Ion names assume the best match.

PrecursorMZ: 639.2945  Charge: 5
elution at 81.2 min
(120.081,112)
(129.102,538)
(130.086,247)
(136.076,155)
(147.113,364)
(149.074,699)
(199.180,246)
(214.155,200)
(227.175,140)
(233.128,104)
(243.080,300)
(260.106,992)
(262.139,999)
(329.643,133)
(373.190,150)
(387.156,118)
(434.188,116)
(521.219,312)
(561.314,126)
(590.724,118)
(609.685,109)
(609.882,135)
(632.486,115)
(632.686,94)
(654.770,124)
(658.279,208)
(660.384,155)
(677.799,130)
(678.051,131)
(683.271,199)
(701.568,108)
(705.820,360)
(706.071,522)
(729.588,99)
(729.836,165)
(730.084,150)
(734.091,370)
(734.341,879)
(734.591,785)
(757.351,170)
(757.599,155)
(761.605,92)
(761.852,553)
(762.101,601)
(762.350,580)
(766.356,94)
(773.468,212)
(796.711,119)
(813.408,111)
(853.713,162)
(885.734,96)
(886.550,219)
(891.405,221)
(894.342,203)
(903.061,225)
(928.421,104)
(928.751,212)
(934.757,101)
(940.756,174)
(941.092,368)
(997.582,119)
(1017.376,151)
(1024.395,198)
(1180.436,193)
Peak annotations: y2 at 262.14, b2 at 260.11, y1-H2O at 129.10, y23^3 isotope at 941.09, y1 at 147.11, y5 at 521.22, b2-NH3 at 243.08, y1-NH3 at 130.09, y22^3 at 903.06, b21^3 at 891.41, y6 at 658.28, y15^2 at 894.34, y17^3 at 683.27, y17^2 at 1024.40, y10 at 1180.44, y23^3 at 940.76, imm Y at 136.08, y9 at 1017.38, b3 at 373.19, y6^2 at 329.64, int. ERFK at 561.31, y11^2 at 654.77, y10^2 at 590.72, y7^2 at 387.16, y4 at 434.19, imm F at 120.08
Call: MQILVERFKPYCNFDKYDEDHSGDDK
Confidence: 0.99
Precursor mass error: +1.0 ppm
Bond coverage: 14 of 25
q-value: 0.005
Neutral mass: 3191.436 Da
Residues the ladder does not order: M1-Q2, V5-K9, P10-Y11, C12-D15, D18-E19, G23-D24

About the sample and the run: Proteins were proteolysed with trypsin. Spectra from Orbitrap Exploris 480, fragmentation method HCD.